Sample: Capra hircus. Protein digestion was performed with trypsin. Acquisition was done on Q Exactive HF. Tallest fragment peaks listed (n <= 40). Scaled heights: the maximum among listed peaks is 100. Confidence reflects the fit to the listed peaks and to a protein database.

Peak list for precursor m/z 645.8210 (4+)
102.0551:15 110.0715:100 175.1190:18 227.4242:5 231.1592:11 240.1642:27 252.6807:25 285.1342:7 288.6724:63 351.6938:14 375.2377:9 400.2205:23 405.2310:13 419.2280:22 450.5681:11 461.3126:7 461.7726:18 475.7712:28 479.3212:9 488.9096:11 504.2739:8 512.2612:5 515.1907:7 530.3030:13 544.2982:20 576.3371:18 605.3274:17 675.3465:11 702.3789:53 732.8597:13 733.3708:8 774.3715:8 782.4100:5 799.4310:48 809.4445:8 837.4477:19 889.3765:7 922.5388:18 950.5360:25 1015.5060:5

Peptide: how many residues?
20 residues.

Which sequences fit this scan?
[iTRAQ8plex]-RN[Deamidated]GGFIHFDDTSEPPTETVR
Assignment confidence: 0.99
Could also be: none in contention

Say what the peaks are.
102.0551 E immonium; 110.0715 H immonium; 175.1190 y1; 231.1592 b1^2+; 285.1342 int. HF; 288.6724 b2^2+; 351.6938 y6^2+; 375.2377 y3; 400.2205 y7^2+; 419.2280 b5^2+; 450.5681 b9^3+; 461.3126 b1; 475.7712 b6^2+; 488.9096 b10^3+; 504.2739 y4; 515.1907 int. HFDD; 544.2982 b7^2+; 576.3371 b2; 605.3274 y5; 675.3465 b9^2+; 702.3789 y6; 732.8597 b10^2+; 774.3715 b11-H2O^2+; 782.4100 y7-NH3; 799.4310 y7; 837.4477 b5; 922.5388 a6; 950.5360 b6; 1015.5060 y9

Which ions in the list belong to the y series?
y1, y3, y4, y5, y6, y7 and y9.